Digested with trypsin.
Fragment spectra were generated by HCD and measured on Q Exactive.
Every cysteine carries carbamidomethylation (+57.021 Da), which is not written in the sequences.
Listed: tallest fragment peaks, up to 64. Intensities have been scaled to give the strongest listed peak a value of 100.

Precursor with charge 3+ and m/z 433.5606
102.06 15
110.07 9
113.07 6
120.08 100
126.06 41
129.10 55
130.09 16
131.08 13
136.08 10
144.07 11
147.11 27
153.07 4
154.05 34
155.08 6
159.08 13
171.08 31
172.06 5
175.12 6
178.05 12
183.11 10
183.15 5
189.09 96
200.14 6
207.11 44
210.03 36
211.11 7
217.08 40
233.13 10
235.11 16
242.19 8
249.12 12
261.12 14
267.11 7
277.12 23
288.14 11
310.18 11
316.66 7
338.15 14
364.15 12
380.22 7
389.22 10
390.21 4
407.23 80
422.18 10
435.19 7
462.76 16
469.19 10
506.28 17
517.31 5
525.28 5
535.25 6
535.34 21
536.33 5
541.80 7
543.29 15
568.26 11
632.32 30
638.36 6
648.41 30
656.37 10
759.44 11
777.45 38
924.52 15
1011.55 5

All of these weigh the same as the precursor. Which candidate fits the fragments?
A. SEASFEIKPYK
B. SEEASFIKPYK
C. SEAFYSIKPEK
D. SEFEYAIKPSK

Choose A, SEASFEIKPYK.

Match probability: 0.99
Peak identities:
* 102.06 = Imm-E
* 120.08 = Imm-F
* 129.10 = y1-H2O+
* 130.09 = y1-NH3+
* 131.08 = internal-AS-CO
* 136.08 = Imm-Y
* 147.11 = y1+
* 159.08 = internal-AS
* 189.09 = a2+
* 207.11 = internal-SF-CO
* 217.08 = b2+
* 233.13 = internal-PY-CO
* 235.11 = internal-SF
* 242.19 = internal-IK
* 249.12 = internal-FE-CO
* 261.12 = internal-PY
* 277.12 = internal-FE
* 310.18 = y2+
* 364.15 = internal-SFE
* 380.22 = y6-H2O++
* 407.23 = y3+
* 435.19 = internal-EASF
* 462.76 = y7++
* 506.28 = y8++
* 517.31 = y4-H2O+
* 541.80 = y9++
* 648.41 = y5+
* 759.44 = y6-H2O+
* 777.45 = y6+
* 924.52 = y7+
* 1011.55 = y8+
Likely co-fragmented peptide: EHAMVVPLCSR/3 at m/z 433.55, with y1+ 175.12, b2+ 267.11, b3+ 338.15, y3+ 422.18, b4+ 469.19, b5+ 568.26, y5+ 632.32